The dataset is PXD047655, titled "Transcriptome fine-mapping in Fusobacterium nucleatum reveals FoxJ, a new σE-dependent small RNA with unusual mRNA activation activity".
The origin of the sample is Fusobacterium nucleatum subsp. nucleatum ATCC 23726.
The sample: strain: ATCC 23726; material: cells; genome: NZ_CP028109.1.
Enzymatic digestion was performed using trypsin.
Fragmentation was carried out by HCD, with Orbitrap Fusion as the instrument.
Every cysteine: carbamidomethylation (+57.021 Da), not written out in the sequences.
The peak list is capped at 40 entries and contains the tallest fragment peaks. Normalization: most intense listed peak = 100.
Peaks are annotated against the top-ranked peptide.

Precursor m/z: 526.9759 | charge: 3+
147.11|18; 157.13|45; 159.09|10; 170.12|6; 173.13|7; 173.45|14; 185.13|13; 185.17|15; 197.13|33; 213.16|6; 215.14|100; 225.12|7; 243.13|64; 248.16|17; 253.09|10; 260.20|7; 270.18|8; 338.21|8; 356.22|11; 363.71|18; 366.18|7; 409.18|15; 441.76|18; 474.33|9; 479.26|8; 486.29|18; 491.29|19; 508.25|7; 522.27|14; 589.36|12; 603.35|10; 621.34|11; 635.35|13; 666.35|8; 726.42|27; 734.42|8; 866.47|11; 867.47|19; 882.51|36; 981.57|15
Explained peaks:
  147.11 y1
  248.16 y2
  474.33 y4
  589.36 y5
  726.42 y6
  363.71 y6^2+
  882.51 y8
  441.76 y8^2+
  981.57 y9
  491.29 y9^2+
  243.13 b2
  356.22 b3
  603.35 y11-H2O^2+
  225.12 b2-H2O
  338.21 b3-H2O
  215.14 a2
  185.17 int LV-CO
  213.16 int LV
  253.09 int HD
  270.18 int LVG
  366.18 int HDI
  409.18 int GVHD
  479.26 int HDIL
Assignment: EILELVGVHDILTK [confident, 99%]
PTMs: none; Molecular formula: C72H123N17O22; Precursor error: +1.9 ppm; Explained intensity: 65%; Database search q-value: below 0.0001; Protein match: Small ribosomal subunit protein uS5 (rpsE, Q8RIH3); Location: 111-124; Organism: Fusobacterium nucleatum; Neutral mass: 1577.906 Da